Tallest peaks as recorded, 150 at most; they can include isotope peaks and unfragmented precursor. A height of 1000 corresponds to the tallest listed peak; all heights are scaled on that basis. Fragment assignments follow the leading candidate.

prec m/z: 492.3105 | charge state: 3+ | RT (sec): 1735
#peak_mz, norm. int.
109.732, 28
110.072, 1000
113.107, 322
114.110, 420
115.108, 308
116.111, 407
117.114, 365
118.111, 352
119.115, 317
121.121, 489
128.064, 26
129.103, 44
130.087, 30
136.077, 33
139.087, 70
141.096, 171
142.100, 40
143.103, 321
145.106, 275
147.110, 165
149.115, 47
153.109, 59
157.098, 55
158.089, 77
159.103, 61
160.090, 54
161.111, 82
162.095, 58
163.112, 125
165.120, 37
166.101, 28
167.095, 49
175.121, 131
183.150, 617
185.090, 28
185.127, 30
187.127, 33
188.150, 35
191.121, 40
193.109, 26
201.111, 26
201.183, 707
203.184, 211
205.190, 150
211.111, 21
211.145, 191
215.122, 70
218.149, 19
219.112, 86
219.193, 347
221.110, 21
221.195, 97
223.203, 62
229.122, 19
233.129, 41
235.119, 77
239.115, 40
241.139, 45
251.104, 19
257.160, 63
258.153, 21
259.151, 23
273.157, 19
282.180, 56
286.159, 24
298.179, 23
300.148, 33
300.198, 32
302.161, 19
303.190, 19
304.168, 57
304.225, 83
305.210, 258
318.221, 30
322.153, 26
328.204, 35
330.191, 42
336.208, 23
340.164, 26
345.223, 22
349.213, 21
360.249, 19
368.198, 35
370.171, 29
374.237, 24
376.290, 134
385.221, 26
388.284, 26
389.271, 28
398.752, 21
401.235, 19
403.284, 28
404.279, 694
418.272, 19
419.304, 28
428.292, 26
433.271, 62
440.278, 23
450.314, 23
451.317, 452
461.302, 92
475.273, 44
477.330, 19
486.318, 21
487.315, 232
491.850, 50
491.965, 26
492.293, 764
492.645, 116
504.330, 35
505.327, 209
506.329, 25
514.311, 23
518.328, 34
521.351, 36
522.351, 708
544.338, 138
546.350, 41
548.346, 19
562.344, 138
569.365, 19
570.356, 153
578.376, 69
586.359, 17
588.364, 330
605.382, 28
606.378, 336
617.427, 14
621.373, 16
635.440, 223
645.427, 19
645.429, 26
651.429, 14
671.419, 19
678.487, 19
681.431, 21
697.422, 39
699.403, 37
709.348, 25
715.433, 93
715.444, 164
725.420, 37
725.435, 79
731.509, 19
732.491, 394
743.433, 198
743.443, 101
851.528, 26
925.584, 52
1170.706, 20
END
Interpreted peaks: 110.07 is imm H, 113.11 is reporter ion, 114.11 is reporter ion, 115.11 is reporter ion, 116.11 is reporter ion, 117.11 is reporter ion, 118.11 is reporter ion, 119.12 is reporter ion, 121.12 is reporter ion, 183.15 is internal PL-CO, 185.13 is internal LA, 211.15 is internal PL, 235.12 is internal HP, 239.12 is internal TH, 282.18 is internal PLA, 305.21 is intact tag, 318.22 is y3++, 376.29 is a1, 404.28 is b1, 451.32 is y1, 477.33 is a2, 487.32 is b2-H2O, 505.33 is b2, 506.33 is b2 M+1, 522.35 is y2, 578.38 is a3, 588.36 is b3-H2O, 606.38 is b3, 617.43 is y3-H2O, 635.44 is y3, 725.42 is b4-H2O, 732.49 is y4, 743.43 is b4
Match: [+304.2054]-VTTHPLAK[+304.2054]
Confidence: 0.99
Not ruled out: none
Calculated mass: 1473.9129 Da
Explained intensity: 55%
Protein: Parkinson disease protein 7 (PARK7, Q99497)
Measured neutral mass: 1473.910 Da

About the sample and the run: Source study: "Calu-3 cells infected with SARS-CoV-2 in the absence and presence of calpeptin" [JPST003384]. The sample derives from Homo sapiens. The protein sample was treated with trypsin for digestion. Tandem mass spectra were obtained on TripleTOF 5600.